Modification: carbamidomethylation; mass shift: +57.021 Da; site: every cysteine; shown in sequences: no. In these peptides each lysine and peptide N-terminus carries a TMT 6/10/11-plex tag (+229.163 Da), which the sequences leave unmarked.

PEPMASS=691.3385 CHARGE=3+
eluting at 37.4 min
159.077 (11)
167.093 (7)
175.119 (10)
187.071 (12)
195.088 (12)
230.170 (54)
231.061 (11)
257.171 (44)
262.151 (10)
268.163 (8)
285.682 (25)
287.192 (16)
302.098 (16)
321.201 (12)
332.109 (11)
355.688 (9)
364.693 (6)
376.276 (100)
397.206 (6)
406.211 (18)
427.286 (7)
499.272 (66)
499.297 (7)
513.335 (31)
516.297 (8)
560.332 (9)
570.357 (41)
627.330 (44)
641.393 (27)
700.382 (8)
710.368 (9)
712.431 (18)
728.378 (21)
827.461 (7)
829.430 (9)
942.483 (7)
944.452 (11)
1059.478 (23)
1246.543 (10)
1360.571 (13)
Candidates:
  GPDQTTDDADDAAGHK (very high)
Modified residues: only the fixed ones
Chemical formula: C79[13C]8H136N22[15N]2O34
Backbone bonds with an ion: 14 of 15
From protein: Regulatory-associated protein of mTOR (Rptor, Q8K4Q0)
Residues: 933-948
Observed mass: 2070.994 Da
Fragment annotation: 376.276 -> y1 | 513.335 -> y2 | 257.171 -> y2 2+ | 570.357 -> y3 | 285.682 -> y3 2+ | 641.393 -> y4 | 321.201 -> y4 2+ | 712.431 -> y5 | 827.461 -> y6 | 942.483 -> y7 | 287.192 -> b1 | 499.272 -> b3 | 627.330 -> b4 | 728.378 -> b5 | 829.430 -> b6 | 944.452 -> b7 | 1059.478 -> b8 | 1360.571 -> b11 | 710.368 -> b5-H2O | 700.382 -> a5 | 159.077 -> int DA-CO | 167.093 -> int GH-CO | 187.071 -> int DA | 195.088 -> int GH | 231.061 -> int DD | 302.098 -> int DDA | 332.109 -> int TDD | 230.170 -> cleaved tag

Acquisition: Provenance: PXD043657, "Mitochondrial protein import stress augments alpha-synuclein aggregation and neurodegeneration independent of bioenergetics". Sampled organism(s): Mus musculus. Recorded for this sample: material: spinal cord, Triton X-100 insoluble fraction; extract: 0.5% Triton X-100 insoluble fraction. Cleaved with trypsin. Spectra from Orbitrap Fusion Lumos.